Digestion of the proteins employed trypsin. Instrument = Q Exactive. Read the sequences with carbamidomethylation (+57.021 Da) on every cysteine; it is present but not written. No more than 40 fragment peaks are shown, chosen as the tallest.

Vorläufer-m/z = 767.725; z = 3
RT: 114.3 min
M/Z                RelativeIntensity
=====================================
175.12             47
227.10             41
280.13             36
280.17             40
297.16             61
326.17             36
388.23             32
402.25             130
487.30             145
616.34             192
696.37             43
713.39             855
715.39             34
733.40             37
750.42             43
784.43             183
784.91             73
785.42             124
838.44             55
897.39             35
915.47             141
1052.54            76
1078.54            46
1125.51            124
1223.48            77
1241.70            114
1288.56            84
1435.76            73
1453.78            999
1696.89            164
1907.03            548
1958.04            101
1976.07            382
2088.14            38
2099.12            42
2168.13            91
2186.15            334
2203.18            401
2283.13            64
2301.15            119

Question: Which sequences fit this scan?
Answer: NLS[Phospho]PIKDPDRLLQDVDINR
Match probability: 0.99

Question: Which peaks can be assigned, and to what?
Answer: y1+ 175.12, b3-H3PO4+ 297.16, y3+ 402.25, y5+ 616.34, b7-H3PO4+ 750.42, y13++ 784.91, y10+ 1241.70, y12-H2O+ 1435.76, y12+ 1453.78, y14+ 1696.89, y16+ 1907.03, y17-H3PO4+ 1976.07, parent+ 2301.15

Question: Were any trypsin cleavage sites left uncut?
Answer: Yes, 2; the enzyme did not cut after K6 and R10.

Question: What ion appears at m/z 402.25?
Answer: Peak m/z 402.25 -> y3+: the last 3 residues (INR), charge 1+.

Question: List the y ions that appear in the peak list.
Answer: y1, y3, y5, y10, y12, y13, y14 and y16.